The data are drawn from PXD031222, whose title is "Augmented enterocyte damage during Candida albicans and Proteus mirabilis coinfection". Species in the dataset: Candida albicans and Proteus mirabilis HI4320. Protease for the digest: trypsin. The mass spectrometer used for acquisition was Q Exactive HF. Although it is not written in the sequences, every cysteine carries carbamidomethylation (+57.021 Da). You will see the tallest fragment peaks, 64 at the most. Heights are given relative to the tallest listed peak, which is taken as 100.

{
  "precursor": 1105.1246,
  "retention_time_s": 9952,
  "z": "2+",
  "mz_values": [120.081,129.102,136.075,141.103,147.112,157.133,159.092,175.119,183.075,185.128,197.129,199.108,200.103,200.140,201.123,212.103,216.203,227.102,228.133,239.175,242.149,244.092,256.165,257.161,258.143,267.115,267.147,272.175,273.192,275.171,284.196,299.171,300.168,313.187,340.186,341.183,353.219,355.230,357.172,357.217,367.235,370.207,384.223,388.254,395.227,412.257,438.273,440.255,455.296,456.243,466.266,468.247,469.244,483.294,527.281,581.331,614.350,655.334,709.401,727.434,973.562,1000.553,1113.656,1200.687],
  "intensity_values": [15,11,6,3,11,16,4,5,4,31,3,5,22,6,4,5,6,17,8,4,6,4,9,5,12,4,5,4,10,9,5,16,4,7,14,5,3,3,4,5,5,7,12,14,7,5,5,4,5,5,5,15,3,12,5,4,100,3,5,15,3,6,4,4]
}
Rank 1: AIAQVLDQGLSLSSVIPELQK
Estimated probability: 99%
Alternatives: none close
Calculated mass: 2208.2365 Da
Cleavages seen: 11 of 20
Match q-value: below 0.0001
Residues the ladder does not order: A1-I2, L6-L10, L12-V15, P17-E18
Fragment ions: 614.35 [y5] | 185.13 [b2] | 200.10 [int(AQ)] | 227.10 [int(PE)] | 299.17 [int(AQV)] | 157.13 [a2] | 727.43 [y6] | 468.25 [int(PELQ)] | 388.25 [y3] | 340.19 [int(IPE)] | 384.22 [b4] | 483.29 [b5] | 258.14 [y2-17] | 129.10 [y1-18] | 147.11 [y1] | 256.17 [b3] | 275.17 [y2] | 228.13 [int(QV)] | 313.19 [int(IAQ)] | 200.14 [int(QV-28)] | 242.15 [int(LQ)] | 456.24 [int(QVLD)] | 412.26 [int(IAQV)] | 455.30 [a5] | 257.16 [y2-18] | 466.27 [b5-17] | 199.11 [int(PE-28)] | 201.12 [int(LS)] | 1200.69 [y11] | 244.09 [int(DQ)] | 1113.66 [y10]